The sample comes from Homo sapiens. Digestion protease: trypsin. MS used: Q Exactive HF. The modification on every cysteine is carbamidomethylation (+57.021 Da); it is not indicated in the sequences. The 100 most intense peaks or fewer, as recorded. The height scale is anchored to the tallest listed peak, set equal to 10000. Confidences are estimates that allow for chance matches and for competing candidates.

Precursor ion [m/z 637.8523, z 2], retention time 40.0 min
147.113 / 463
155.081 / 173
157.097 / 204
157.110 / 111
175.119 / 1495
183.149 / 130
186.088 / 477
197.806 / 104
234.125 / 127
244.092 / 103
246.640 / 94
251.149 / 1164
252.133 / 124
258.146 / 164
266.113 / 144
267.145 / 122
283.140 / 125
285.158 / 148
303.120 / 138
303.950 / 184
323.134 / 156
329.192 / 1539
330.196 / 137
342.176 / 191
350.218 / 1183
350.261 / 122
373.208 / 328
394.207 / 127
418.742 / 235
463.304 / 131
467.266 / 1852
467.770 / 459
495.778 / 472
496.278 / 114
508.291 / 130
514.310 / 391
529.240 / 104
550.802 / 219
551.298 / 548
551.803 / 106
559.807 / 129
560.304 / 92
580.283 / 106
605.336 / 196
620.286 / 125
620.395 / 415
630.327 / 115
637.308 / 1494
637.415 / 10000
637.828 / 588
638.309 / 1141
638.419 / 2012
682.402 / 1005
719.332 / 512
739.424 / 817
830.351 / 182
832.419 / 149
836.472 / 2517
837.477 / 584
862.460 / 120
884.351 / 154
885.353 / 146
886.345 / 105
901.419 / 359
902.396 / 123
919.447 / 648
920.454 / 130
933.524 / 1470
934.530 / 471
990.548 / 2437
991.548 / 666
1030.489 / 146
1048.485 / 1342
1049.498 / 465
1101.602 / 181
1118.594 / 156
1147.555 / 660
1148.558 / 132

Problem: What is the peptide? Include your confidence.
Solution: GVQGPPGPAGKPGR
How sure: high, 99%

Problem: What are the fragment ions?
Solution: 175.119 y(1); 329.192 y(3); 514.310 y(5); 682.402 y(7); 739.424 y(8); 836.472 y(9); 418.742 y(9)^2+; 933.524 y(10); 467.266 y(10)^2+; 990.548 y(11); 495.778 y(11)^2+; 1118.594 y(12); 559.807 y(12)^2+; 157.097 b(2); 285.158 b(3); 342.176 b(4); 550.802 b(13)^2+; 157.110 y(1)-H2O; 551.298 y(12)-NH3^2+; 267.145 b(3)-H2O; 155.081 int(GP); 186.088 int(QG); 252.133 int(GPP); 283.140 int(QGP); 508.291 int(PGPAGK); 330.196 y(3) isotope; 467.770 y(10)^2+ isotope; 496.278 y(11)^2+ isotope; 551.803 y(12)-NH3^2+ isotope; 560.304 y(12)^2+ isotope; 837.477 y(9) isotope; 934.530 y(10) isotope; 991.548 y(11) isotope

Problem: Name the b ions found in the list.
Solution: b2, b3, b4 and b13.

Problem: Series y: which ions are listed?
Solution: y1, y3, y5, y7, y8, y9, y10, y11 and y12.

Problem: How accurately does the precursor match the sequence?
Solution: Referenced to the computed m/z of 637.8518, the error is +0.7 ppm.

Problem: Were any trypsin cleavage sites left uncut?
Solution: No missed cleavages.